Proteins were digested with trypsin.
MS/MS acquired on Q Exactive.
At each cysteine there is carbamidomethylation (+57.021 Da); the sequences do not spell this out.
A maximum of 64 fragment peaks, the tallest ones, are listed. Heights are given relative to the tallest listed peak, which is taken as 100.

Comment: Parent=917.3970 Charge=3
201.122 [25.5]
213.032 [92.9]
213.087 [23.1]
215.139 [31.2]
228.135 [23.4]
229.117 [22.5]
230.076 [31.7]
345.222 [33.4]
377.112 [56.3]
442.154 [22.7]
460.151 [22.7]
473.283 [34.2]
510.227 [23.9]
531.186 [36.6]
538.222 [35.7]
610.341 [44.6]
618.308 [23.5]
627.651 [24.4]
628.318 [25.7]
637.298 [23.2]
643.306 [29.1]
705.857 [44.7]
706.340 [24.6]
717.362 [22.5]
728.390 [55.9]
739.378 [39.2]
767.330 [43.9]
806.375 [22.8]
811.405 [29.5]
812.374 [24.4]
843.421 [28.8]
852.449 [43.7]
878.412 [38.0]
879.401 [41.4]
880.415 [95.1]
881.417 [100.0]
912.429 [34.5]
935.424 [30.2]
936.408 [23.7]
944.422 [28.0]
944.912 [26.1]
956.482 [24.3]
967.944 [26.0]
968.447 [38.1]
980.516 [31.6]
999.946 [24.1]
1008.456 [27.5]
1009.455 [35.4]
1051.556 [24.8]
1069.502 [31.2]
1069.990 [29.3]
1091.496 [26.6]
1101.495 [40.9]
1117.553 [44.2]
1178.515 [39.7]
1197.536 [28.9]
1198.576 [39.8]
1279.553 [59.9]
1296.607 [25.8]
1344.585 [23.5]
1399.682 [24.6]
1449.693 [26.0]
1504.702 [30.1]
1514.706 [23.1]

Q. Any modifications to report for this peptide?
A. Yes, the following: oxidation on M3 and oxidation on M14.

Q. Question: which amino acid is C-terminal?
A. R, that is, arginine.

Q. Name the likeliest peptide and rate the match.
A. NDM(ox)TAWQDCVNNSM(ox)AQLEHQAVR
Match confidence: almost certain
Runners-up: none in contention

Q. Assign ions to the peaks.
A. 345.222 [y3 +AVR], 473.283 [y4 +Q], 610.341 [y5 +H], 739.378 [y6 +E], 980.516 [y8 +QL], 1051.556 [y9 +A], 1198.576 [y10 +M(ox)], 1399.682 [y12 +NS], 944.422 [y16^2], 1008.456 [y17^2 +Q], 1101.495 [y18^2 +W], 230.076 [b2 +ND], 377.112 [b3 +M(ox)], 878.412 [y15-17^2], 912.429 [y16-64^2], 935.424 [y16-18^2], 999.946 [y17-17^2], 1178.515 [y20-18^2], 460.151 [b4-18], 531.186 [b5-18], 1279.553 [b22-18^2]

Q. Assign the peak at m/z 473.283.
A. m/z 473.283 is labelled y4, which refers to the last 4 residues (QAVR), charge 1+.

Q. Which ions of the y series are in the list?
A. y3, y4, y5, y6, y8, y9, y10, y12, y16, y17 and y18.